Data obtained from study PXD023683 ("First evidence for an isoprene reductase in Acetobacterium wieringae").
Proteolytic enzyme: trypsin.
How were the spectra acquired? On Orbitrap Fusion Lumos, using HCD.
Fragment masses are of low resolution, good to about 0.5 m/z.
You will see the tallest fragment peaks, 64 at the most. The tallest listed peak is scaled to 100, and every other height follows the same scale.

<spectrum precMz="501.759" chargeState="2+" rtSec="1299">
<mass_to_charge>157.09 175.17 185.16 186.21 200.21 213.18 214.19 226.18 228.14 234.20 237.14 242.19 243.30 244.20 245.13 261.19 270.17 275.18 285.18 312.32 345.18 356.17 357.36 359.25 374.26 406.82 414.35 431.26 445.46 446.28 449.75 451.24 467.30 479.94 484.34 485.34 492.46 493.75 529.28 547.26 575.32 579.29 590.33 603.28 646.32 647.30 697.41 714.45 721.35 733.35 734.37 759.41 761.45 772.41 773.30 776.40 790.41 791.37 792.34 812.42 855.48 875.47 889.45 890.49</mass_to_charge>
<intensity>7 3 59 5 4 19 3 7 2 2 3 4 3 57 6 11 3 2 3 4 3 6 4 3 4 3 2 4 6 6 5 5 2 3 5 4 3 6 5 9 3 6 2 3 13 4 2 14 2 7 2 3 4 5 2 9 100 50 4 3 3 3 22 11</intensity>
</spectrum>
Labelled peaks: y(2)+ +PK = 244.20, y(3)+ +D = 359.25, y(4)+ +S = 446.28, y(5)+ +E = 575.32, y(6)+ +A = 646.32, y(7)+ +S = 733.35, y(8)+ +G = 790.41, y(9)+ +V = 889.45, b(2)+ +IV = 213.18, b(3)+ +G = 270.17, b(8)+ = 759.41, y(2)-H2O+ = 226.18, y(8)-H2O+ = 772.41, a(2)+ = 185.16, a(3)+ = 242.19, a(6)+ = 529.28, y(6)+ isotope = 647.30, y(7)+ isotope = 734.37, y(8)+ isotope = 791.37, y(9)+ isotope = 890.49
Match: IVGSAESDPK
Confidence: 99%
Close rivals: none in contention
Mods: none
Matched intensity: 66%
Cleavages seen: 8 of 9
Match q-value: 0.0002
Precursor neutral mass: 1001.503 Da
Residues whose order the peaks leave open: P9-K10